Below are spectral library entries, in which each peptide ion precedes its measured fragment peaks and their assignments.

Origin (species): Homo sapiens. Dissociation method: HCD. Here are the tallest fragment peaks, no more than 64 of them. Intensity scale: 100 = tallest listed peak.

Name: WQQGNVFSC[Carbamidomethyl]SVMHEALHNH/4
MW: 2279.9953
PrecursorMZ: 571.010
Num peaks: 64
159.092 28 imm W
169.097 7
170.060 15
175.119 5
183.149 8
185.092 10
211.144 20
217.098 12
235.146 7
245.092 9
246.181 6
248.070 8
252.109 14 y2-18
253.093 6 y2-17
262.118 14
270.120 17 y2
272.124 8
279.146 10
282.181 49
289.151 10
290.135 100
298.119 7 b2-17
300.130 8 int QGN
308.124 9
315.143 10 b2
332.195 9
333.121 6
361.172 38
407.178 11 y3
416.161 7
418.232 5
451.232 6 int HEAL
466.266 5
469.251 14
480.186 8
484.744 6
510.232 7
562.795 10
568.327 9
587.776 10 y10(2+)
591.302 7 y5
597.242 10 b5-17
614.269 19 b5
615.265 7
634.361 5
667.791 11 y11(2+)
696.312 14 b6-17
697.370 19
699.404 9
702.323 6
702.795 8 y12-17(2+)
703.309 6
711.306 31 y12(2+)
713.337 19 b6
720.343 9 y6
775.834 6 y13-18(2+)
784.841 10 y13(2+)
818.446 6
834.483 13
853.457 11
857.402 12 y7
968.480 19
988.443 10 y8
1067.550 8
Certainty: fairly confident

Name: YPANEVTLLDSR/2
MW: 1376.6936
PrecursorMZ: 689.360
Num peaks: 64
120.081 7
129.102 6
133.043 6
136.076 47 imm Y
141.102 15 int PA-28
147.112 4
157.134 3
158.092 4 y1-17
169.097 17 int PA
173.128 3 int VT-28
175.119 16 y1
186.087 5 int AN
198.087 5
200.139 3
201.123 4 int VT
216.098 3 int NE-28
228.134 4
233.128 29 a2
234.126 4
235.144 5
244.092 6 int NE
245.125 4 y2-17
261.123 30 b2
262.151 100 y2
283.140 15 int PAN
287.136 3
288.203 4
315.131 4 int ANE
332.160 9 b3
343.162 3 int NEV
344.125 4
377.179 9 y3
401.144 4
401.287 4
412.181 17 int PANE
429.177 4 b4-17
435.134 5
483.256 3
490.261 12 y4
511.249 8 int PANEV
547.251 4 a5
558.219 4 b5-17
575.243 6 b5
599.308 6 y11-17(2+)
603.347 10 y5
607.821 22 y11(2+)
629.293 3
646.318 5
659.371 4
680.845 4 precursor-17(2+)
704.393 50 y6
803.461 35 y7
831.418 3
858.445 3
914.493 3 y8-18
932.504 18 y8
933.520 6
1046.547 39 y9
1063.535 3
1100.527 12
1116.558 5 b10
1117.584 46 y10
1128.562 4
1214.647 7 y11
Certainty: fairly confident

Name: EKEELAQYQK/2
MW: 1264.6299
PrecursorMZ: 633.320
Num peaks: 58
120.082 8
129.103 100 y1-18
130.087 13 y1-17
133.136 4
136.076 13 imm Y
139.087 5
147.113 16 y1
165.430 5
200.102 7 int AQ
201.125 13
207.113 6
213.993 10
215.141 6
222.124 10
240.135 57 b2-18
251.150 10
255.020 8
256.003 7
258.146 26 b2
272.172 43
274.014 8
275.171 10 y2
284.011 14
292.128 7 int QY
294.182 8
297.031 7
314.173 9 int ELA
315.040 8
331.166 7
347.385 7
351.167 10
369.178 11 b3-18
385.142 6
429.977 11
438.237 11 y3
456.216 7
480.966 7
496.996 40
507.977 9
509.996 8
549.269 8 y4-17
566.294 10 y4
568.804 14 y9(2+)
611.308 8 b5-18
615.801 7
618.739 7
624.321 41 precursor-18(2+)
624.819 46 precursor-17(2+)
637.331 36 y5
750.413 25 y6
768.402 8
779.867 8
834.439 8
861.445 9 y7-18
879.454 27 y7
926.501 12
973.449 9 b8-18
1008.497 45 y8
Certainty: fairly confident